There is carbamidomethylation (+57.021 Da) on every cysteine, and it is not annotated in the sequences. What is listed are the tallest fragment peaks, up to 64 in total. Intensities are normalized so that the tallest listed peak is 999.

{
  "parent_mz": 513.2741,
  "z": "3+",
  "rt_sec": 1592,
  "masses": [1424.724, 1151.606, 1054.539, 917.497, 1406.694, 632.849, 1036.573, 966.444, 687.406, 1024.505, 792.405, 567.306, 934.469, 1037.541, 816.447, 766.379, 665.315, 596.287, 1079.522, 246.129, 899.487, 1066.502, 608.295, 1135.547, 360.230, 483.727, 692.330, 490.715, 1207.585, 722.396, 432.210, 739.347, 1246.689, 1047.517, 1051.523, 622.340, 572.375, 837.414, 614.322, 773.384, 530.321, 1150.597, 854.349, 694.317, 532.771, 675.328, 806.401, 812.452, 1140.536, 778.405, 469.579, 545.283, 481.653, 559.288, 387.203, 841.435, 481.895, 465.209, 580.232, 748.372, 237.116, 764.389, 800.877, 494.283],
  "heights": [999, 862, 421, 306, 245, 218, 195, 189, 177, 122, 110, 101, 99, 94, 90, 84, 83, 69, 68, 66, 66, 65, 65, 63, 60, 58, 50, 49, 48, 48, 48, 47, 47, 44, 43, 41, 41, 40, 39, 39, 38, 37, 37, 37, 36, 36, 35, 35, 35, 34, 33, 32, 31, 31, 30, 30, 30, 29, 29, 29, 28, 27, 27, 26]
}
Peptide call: LCLPHTEDIVAAAK
Reliability: almost certain
PTMs: only the fixed ones
Molecular formula: C67H112N18O21S
Intensity explained: 59%
Neutral mass: 1536.800 Da
Peak labels: 246.129 a_2; 360.230 y_4; 387.203 b_3; 465.209 int(PHTE); 483.727 b_8²⁺; 567.306 y_11-H2O²⁺; 572.375 y_6; 632.849 y_12²⁺; 687.406 y_7; 816.447 y_8; 899.487 y_9-H2O; 917.497 y_9; 966.444 b_8; 1037.541 y_10-NH3; 1051.523 a_9; 1079.522 b_9; 1151.606 y_11; 1246.689 y_12-H2O; 1406.694 y_13-H2O; 1424.724 y_13

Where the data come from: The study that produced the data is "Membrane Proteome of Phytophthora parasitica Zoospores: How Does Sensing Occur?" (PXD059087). The sample was obtained from Phytophthora nicotianae. Recorded for this sample: material: zoospore flagella membrane fraction; time: zoospore stage; medium: V8 liquid medium, then 2% water agar for 7 days, zoospores released in water; extract: membrane-enriched (Mem-PER), SDS-PAGE gel band in-gel tryptic digest. Proteins were cut into peptides with trypsin. What were the spectra measured on? timsTOF Pro.